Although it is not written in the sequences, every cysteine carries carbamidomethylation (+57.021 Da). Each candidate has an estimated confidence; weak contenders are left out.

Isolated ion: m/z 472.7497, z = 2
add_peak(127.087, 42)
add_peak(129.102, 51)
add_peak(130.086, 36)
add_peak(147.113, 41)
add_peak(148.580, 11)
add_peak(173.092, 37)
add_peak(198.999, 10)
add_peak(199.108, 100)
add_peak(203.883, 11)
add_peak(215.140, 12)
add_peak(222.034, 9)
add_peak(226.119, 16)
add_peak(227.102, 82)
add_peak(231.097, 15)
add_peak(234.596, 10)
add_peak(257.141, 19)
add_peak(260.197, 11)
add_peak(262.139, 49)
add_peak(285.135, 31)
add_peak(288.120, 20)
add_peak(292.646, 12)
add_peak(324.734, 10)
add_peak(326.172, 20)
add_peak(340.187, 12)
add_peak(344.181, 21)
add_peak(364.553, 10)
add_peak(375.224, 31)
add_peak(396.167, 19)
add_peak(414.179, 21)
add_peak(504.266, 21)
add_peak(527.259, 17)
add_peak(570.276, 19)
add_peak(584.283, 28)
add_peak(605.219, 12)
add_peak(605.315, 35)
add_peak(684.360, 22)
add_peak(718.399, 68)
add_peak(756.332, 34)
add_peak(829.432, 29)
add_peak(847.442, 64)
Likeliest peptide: PELTELDK
Probability correct: 99%
Chemical formula: C41H69N9O16 | Precursor mass error: -1.5 ppm | Intensity explained: 63% | Cleavages seen: 7 of 7 | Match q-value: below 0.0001 | Source protein: Nascent polypeptide-associated complex subunit alpha (LOC113504156, A0A7E5WMY8) | Residues: 2-9 | Species: Trichoplusia ni | Neutral mass: 943.485 Da | Residues the ladder does not order: none
Ion assignments:
129.102: y1-H2O
130.086: y1-NH3
147.113: y1
199.108: a2
215.140: int LT
227.102: b2
231.097: int TE
262.139: y2
326.172: int ELT-H2O
340.187: b3
344.181: int ELT
375.224: y3
504.266: y4
570.276: b5
605.315: y5
718.399: y6
829.432: y7-H2O
847.442: y7

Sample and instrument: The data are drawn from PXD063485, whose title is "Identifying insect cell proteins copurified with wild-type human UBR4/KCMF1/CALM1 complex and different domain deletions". In terms of species, the sample is from Trichoplusia ni. Recorded for this sample: strain: High Five cells; material: purified recombinant human UBR4/KCMF1/CALM1 complex with copurified insect proteins; extract: HisTrap affinity and size-exclusion purification. The peptides result from digestion with trypsin. Mass spectrometer Orbitrap Exploris 480, fragmentation HCD.